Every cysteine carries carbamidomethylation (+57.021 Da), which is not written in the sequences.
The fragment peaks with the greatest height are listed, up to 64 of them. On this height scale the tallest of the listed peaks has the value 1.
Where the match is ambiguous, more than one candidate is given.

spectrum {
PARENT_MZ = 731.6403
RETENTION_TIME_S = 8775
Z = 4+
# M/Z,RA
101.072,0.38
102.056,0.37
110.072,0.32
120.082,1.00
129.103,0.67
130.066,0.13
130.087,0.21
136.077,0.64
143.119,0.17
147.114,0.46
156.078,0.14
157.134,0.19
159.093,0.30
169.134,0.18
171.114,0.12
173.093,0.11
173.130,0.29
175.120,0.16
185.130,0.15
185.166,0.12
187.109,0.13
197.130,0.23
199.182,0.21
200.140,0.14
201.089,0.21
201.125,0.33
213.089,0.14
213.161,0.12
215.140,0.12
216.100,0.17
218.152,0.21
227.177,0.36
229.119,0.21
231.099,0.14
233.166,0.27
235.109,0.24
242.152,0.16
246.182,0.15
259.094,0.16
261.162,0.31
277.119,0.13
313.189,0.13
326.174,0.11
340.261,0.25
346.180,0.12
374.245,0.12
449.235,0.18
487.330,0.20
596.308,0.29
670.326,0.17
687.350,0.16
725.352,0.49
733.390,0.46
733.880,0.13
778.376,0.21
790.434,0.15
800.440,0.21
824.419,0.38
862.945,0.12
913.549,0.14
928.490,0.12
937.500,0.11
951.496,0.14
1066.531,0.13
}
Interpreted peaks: 101.072 immonium Q; 102.056 immonium E; 120.082 immonium F; 129.103 y1-H2O; 130.087 y1-NH3; 147.114 y1; 157.134 a2; 159.093 immonium W; 185.130 b2; 200.140 y2-H2O; 201.125 y2-NH3; 218.152 y2; 313.189 b3; 778.376 b14^2; 913.549 y8; 951.496 y25^3
Ranked matches:
1. ALQFNPDNRPTATELLNDPWLVSIAK - good, 90%
Mods: none
Elemental formula: C132H207N35O40
Precursor error: +2.8 ppm
Matched intensity: 34%
Bonds covered: 7 of 25
Organism: Candida albicans
Observed mass: 2922.532 Da
Stretches of unproven order: F4-E14, L15-D18, P19-I24

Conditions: The sample derives from Candida albicans. Recorded for this sample: material: isolated mitochondria; extract: FASP trypsin digest. Digest: trypsin. Fragmentation by HCD; spectra measured on LTQ Orbitrap Elite.